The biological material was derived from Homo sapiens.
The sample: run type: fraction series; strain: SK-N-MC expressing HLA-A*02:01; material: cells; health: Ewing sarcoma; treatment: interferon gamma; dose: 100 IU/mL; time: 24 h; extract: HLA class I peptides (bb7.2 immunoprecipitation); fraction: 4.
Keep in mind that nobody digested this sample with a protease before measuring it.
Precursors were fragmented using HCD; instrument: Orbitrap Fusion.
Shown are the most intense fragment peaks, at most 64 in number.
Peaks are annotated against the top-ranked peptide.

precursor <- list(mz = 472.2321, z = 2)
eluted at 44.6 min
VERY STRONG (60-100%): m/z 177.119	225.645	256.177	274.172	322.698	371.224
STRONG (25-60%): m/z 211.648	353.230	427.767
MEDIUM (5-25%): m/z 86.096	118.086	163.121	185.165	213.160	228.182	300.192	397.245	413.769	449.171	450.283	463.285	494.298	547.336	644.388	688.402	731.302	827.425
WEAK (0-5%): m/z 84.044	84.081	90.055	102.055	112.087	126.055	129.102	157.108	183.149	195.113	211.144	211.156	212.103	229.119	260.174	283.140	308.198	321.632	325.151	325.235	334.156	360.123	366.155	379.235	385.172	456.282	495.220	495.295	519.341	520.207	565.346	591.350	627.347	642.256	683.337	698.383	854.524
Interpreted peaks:
90.055: y1 +A
449.171: y4 +PDM(ox)
520.207: y5 +A
731.302: y7 +PN
213.160: b2 +VL
495.295: b5 +PNA
385.172: y4-CH4SO
185.165: a2
86.096: immonium L/I
Suggested sequence: VLPNAPDM(ox)A - probable, 90%
PTMs: oxidation on M8; Calculated mass: 942.4481 Da; Precursor error: +1.7 ppm; Explained intensity: 6%; Bonds covered: 4 of 8; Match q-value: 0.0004; Measured neutral mass: 942.450 Da; Order not shown by the fragments: V1-L2, P3-N4, P6-M8
Probably mixed in: RVPPPPPIA, charge 2, m/z 472.29; its peaks: b2 256.177, y3 300.192, b3 353.230, y4 397.245, b4 450.283, y5 494.298, b5 547.336, y6 591.350, b6 644.388, y7 688.402, b8 854.524